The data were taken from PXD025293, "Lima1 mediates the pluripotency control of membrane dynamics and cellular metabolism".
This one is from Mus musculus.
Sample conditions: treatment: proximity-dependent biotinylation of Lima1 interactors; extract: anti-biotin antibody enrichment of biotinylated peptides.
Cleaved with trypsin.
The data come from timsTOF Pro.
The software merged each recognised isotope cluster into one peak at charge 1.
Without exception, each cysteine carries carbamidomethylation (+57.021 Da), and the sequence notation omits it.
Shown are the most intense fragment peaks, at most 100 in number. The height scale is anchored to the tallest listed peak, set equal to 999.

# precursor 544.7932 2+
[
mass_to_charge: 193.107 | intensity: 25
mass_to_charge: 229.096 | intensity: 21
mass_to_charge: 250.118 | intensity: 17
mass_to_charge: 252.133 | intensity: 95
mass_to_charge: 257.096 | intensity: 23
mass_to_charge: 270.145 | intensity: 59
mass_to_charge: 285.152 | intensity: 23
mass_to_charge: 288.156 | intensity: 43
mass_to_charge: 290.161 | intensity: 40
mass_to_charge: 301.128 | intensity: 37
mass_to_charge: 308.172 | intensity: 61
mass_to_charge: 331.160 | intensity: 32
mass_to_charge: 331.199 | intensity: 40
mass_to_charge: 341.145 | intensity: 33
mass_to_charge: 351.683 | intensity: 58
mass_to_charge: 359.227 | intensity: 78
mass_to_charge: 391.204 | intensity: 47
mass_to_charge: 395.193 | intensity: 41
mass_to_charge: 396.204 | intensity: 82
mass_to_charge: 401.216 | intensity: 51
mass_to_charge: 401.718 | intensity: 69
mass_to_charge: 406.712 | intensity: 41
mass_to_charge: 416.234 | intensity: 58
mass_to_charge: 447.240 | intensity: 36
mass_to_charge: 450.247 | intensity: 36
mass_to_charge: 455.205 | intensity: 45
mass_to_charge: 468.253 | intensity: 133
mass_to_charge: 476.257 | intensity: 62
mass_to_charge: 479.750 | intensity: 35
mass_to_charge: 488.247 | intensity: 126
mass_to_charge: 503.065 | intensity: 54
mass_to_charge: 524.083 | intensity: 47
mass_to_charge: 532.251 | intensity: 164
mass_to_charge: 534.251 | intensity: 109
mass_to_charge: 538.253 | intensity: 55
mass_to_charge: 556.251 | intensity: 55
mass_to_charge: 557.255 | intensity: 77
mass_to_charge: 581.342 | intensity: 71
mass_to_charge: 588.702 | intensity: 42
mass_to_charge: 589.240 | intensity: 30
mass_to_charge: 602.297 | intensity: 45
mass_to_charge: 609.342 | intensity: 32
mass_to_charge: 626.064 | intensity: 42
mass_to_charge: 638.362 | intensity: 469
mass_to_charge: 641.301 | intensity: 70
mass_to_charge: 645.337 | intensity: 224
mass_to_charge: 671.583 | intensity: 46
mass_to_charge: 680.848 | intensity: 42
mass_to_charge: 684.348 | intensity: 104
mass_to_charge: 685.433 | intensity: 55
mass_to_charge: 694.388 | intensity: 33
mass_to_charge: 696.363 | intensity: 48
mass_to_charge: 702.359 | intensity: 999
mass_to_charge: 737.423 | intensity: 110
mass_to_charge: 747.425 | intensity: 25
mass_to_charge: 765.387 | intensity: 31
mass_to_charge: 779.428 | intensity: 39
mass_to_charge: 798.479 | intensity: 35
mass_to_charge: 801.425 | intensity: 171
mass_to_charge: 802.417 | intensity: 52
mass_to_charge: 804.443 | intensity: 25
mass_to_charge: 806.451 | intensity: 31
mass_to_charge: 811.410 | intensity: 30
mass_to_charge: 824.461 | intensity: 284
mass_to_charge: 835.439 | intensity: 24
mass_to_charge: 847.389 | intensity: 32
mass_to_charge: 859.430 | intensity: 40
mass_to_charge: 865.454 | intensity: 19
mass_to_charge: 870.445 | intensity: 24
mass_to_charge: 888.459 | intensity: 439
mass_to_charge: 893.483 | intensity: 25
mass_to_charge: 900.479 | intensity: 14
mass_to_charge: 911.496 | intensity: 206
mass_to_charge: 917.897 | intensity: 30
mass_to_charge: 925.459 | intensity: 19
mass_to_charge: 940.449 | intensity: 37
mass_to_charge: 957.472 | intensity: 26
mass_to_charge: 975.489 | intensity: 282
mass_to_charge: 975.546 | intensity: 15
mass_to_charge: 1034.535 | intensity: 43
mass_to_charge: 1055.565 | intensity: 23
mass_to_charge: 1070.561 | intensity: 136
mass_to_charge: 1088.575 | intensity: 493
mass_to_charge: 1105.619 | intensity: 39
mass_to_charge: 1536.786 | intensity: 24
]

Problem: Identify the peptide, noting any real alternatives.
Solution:
1. LSSVGLHM(ox)TK (99%)

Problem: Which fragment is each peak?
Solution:
y3	395.193
y4	532.251
y5	645.337
y6	702.359
y6 2+	351.683
y7	801.425
y7 2+	401.216
y8	888.459
y9	975.489
y9 2+	488.247
b3	288.156
b7	694.388
y3-CH4SO	331.199
y4-CH4SO	468.253
y5-CH4SO	581.342
y6-CH4SO	638.362
y6-H2O	684.348
y7-CH4SO	737.423
y8-CH4SO	824.461
y8-H2O	870.445
y9-CH4SO	911.496
y9-H2O	957.472
b3-H2O	270.145
parent	1088.575
int. GLH	308.172
int. SSVG	331.160
int. GLHM(ox)	455.205

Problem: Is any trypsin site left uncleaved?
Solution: No missed sites.

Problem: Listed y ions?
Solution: y3, y4, y5, y6, y7, y8 and y9.